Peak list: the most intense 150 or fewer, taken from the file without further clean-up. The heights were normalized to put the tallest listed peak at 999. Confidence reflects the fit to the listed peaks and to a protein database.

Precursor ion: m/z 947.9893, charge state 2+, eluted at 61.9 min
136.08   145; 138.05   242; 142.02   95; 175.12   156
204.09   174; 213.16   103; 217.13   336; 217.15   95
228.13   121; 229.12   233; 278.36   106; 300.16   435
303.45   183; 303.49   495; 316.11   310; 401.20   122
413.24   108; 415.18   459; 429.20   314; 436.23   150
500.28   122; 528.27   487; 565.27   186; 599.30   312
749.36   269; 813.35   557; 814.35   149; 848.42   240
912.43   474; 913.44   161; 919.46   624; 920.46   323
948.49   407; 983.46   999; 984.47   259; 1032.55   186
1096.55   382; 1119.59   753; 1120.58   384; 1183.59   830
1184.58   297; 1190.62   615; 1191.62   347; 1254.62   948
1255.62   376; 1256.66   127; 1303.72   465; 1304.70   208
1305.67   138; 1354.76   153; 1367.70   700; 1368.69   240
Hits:
1) IDAEVLASLAVTM[Oxidation]ENFR [90%]
PTMs: oxidation on M13
Chemical formula: C82H135N21O28S
Calculated mass: 1893.9506 Da
Mass error: +7.1 ppm
Bond coverage: 13 of 16
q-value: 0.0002
Precursor neutral mass: 1893.964 Da
Annotated peaks:
983.46  y8
1254.62  y11
1183.59  y10
1367.70  y12
919.46  y8-CH4SO
1190.62  y11-CH4SO
813.35  y6
528.27  b5
912.43  y7
415.18  DAEV internal
300.16  b3
1096.55  y9
1255.62  y11 isotope
1191.62  y11-CH4SO isotope
920.46  y8-CH4SO isotope
429.20  b4
316.11  DAE internal
1184.58  y10 isotope
749.36  y6-CH4SO
984.47  y8 isotope
848.42  y7-CH4SO
229.12  b2
1032.55  y9-CH4SO
565.27  y4
913.44  y7 isotope
175.12  y1
436.23  y3
814.35  y6 isotope
401.20  a4
413.24  AEVL internal
213.16  VL internal

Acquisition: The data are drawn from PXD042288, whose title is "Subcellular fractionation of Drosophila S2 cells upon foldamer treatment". Sample: Drosophila melanogaster. The sample: material: cultured cells; medium: Schneider's Drosophila medium; time: 48 h. The enzyme used for digestion was trypsin. Fragmentation by HCD; spectra measured on Q Exactive HF.